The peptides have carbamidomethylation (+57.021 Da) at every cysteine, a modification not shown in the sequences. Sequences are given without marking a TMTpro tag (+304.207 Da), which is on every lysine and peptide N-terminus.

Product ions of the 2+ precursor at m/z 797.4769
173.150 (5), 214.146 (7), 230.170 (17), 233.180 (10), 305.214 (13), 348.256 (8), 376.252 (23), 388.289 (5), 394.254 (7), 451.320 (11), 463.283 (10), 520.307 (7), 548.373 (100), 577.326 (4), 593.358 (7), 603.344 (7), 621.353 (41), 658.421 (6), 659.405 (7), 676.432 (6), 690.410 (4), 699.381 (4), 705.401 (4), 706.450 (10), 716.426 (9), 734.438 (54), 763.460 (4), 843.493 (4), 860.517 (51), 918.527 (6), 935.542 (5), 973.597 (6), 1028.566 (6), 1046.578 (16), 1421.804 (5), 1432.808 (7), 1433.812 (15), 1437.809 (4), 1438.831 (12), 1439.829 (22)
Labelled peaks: 451.32 is y1 | 548.37 is y2 | 676.43 is y3 | 763.46 is y4 | 860.52 is y5 | 973.60 is y6 | 376.25 is b1 | 463.28 is b2 | 520.31 is b3 | 621.35 is b4 | 734.44 is b5 | 918.53 is b7 | 1046.58 is b8 | 658.42 is y3-H2O | 659.41 is y3-NH3 | 843.49 is y5-NH3 | 603.34 is b4-H2O | 716.43 is b5-H2O | 1028.57 is b8-H2O | 348.26 is a1 | 593.36 is a4 | 305.21 is tag ion
Peptide matches:
1. ASGTLPSQPK (prob. 99%)
Modifications: only the fixed ones; Calculated mass: 1592.9383 Da; Mass error: +0.6 ppm; Share of listed intensity explained: 73%; Backbone bonds with an ion: 9 of 9; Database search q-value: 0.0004; Protein match: Eukaryotic translation initiation factor 4E transporter (EIF4ENIF1, Q9NRA8); Taxon: Homo sapiens; Precursor neutral mass: 1592.939 Da

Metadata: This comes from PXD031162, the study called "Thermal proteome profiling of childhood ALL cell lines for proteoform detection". Organism: Homo sapiens. Conditions of this sample: material: cells; health: childhood B cell precursor acute lymphoblastic leukemia; extract: soluble protein after heat treatment; fraction: 56. Protein digestion was performed with trypsin. Instrument: Q Exactive HF (fragmentation by HCD).